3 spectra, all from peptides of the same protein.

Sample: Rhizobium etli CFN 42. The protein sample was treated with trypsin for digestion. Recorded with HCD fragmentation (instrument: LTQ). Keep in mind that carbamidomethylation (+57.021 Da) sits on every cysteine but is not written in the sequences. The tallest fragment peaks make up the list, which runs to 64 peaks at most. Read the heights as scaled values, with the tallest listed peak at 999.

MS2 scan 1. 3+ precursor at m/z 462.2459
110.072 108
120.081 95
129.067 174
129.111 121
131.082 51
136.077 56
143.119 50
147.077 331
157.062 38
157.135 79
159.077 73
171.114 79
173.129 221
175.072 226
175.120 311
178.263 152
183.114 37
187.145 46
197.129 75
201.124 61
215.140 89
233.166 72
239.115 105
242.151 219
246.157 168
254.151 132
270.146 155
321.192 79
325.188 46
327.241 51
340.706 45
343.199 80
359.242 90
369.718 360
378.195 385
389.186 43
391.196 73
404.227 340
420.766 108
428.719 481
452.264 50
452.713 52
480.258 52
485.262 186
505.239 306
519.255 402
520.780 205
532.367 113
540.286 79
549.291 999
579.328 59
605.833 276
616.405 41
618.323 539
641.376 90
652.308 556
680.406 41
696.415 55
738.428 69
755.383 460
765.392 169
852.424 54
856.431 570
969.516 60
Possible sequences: {"SSLGAITHVDGTAR": 0.99}
Interpreted peaks: 549.291 -> y11^2+, 856.431 -> y8, 618.323 -> y6, 428.719 -> y8^2+, 755.383 -> y7, 519.255 -> y5, 378.195 -> y7^2+, 404.227 -> y4, 147.077 -> a2, 175.120 -> y1, 605.833 -> y12^2+, 175.072 -> b2, 173.129 -> SL-28 internal, 242.151 -> LGA internal, 520.780 -> y10^2+, 485.262 -> y9^2+, 129.067 -> GA internal, 246.157 -> y2, 270.146 -> b3-18, 110.072 -> Imm-H, 239.115 -> TH internal, 215.140 -> IT internal, 343.199 -> GAIT internal, 171.114 -> LG internal, 540.286 -> y11-18^2+, 197.129 -> IT-18 internal, 159.077 -> GT internal, 201.124 -> SL internal, 969.516 -> y9, 131.082 -> GT-28 internal, 143.119 -> LG-28 internal, 187.145 -> IT-28 internal, 157.062 -> b2-18, 183.114 -> SL-18 internal

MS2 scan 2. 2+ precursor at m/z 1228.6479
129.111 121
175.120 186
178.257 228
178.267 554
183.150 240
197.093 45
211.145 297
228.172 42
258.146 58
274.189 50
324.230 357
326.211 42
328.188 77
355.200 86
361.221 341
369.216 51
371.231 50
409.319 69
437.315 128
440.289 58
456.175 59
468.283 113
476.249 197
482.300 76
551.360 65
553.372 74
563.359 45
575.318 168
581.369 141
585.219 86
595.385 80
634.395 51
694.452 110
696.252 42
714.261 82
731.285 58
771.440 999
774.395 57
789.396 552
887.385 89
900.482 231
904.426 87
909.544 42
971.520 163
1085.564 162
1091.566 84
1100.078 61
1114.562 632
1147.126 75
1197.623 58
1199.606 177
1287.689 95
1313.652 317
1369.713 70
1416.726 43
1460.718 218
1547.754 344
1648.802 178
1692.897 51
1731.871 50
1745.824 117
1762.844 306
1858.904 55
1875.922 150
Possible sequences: {"TGVPILLNTSFNNNAEPVVDSVR": 0.99}
Interpreted peaks: 771.440 -> y7, 324.230 -> PIL internal, 1547.754 -> y14, 361.221 -> y3, 1313.652 -> y12, 1762.844 -> y16, 211.145 -> PI internal, 183.150 -> PI-28 internal, 900.482 -> y8, 1460.718 -> y13, 476.249 -> y4, 175.120 -> y1, 1648.802 -> y15, 1199.606 -> y11, 575.318 -> y5, 971.520 -> y9, 1085.564 -> y10, 1875.922 -> y17, 581.369 -> b6, 437.315 -> PILL internal, 1745.824 -> y16-17, 468.283 -> b5, 694.452 -> b7, 355.200 -> b4, 1091.566 -> y20-17^2+, 553.372 -> a6, 551.360 -> PILLN internal, 1100.078 -> y20^2+, 440.289 -> a5, 258.146 -> b3, 1858.904 -> y17-17, 274.189 -> y2, 563.359 -> b6-18, 909.544 -> b9

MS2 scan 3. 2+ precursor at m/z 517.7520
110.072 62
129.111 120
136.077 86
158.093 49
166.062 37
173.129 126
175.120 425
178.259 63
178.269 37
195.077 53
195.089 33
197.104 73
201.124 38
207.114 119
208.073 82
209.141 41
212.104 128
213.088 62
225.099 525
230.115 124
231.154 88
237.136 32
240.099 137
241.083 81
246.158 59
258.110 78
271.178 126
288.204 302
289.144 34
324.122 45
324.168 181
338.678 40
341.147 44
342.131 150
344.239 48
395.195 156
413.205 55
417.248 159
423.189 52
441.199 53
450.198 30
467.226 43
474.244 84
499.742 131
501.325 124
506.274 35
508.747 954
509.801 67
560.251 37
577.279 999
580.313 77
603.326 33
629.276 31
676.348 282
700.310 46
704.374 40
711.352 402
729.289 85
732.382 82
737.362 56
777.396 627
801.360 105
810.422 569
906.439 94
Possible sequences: {"QETVCEIR": 0.99}
Interpreted peaks: 577.279 -> y4, 508.747 -> precursor-18^2+, 777.396 -> y6, 175.120 -> y1, 288.204 -> y2, 676.348 -> y5, 417.248 -> y3, 342.131 -> b3-17, 240.099 -> b2-18, 173.129 -> TV-28 internal, 271.178 -> y2-17, 230.115 -> a2, 906.439 -> y7, 729.289 -> b6-18, 241.083 -> b2-17, 258.110 -> b2, 441.199 -> b4-17, 158.093 -> y1-17, 341.147 -> b3-18, 338.678 -> y5^2+, 201.124 -> TV internal, 560.251 -> y4-17, 289.144 -> y4^2+

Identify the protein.
Carbamoyltransferase protein (RHE_PD00268, Q8KIP0).

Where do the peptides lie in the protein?
SSLGAITHVDGTAR (480-493), TGVPILLNTSFNNNAEPVVDSVR (516-538), QETVCEIR (594-601).

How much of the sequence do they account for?
The protein has 685 residues and they cover 45 of them (7%).